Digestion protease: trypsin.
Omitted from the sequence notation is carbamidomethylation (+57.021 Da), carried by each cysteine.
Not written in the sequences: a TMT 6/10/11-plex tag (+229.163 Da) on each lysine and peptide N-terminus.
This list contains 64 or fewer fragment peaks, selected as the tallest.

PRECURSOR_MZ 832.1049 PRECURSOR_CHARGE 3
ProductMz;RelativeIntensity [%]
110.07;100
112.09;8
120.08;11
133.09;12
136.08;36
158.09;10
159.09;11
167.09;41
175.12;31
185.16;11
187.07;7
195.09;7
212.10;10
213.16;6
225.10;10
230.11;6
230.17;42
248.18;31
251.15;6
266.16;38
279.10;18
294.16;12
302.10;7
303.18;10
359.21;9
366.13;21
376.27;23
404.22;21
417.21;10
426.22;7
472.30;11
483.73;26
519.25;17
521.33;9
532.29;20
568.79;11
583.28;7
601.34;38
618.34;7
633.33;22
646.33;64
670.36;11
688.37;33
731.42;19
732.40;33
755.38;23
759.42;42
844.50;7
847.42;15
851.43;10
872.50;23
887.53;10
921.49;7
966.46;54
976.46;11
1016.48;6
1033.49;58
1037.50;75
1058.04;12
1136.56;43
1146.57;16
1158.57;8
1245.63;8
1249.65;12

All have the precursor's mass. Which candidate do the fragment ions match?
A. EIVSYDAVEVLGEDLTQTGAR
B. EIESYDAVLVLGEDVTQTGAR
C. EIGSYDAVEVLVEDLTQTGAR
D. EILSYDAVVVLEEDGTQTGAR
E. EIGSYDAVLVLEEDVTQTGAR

B
Matched ions (b and y): 7 for A, 20 for B, 7 for C, 7 for D and 10 for E.

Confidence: 0.90
Fragment ions:
1037.50: b7
1033.49: y10
966.46: b6
1136.56: b8
230.17: whole tag
601.34: b3
136.08: immonium Y
732.40: y7
688.37: b4
175.12: y1
633.33: y6
404.22: y4
366.13: SYD internal
532.29: y5
279.10: YD internal
1146.57: y11
847.42: y8
1249.65: b9
976.46: y9
472.30: b2
185.16: VL-28 internal
670.36: b4-18
158.09: y1-17
851.43: b5
212.10: TQ-18 internal
303.18: y3
359.21: b1
112.09: immonium R-17
1245.63: y12
302.10: GED internal
187.07: DA internal
230.11: TQ internal
213.16: VL internal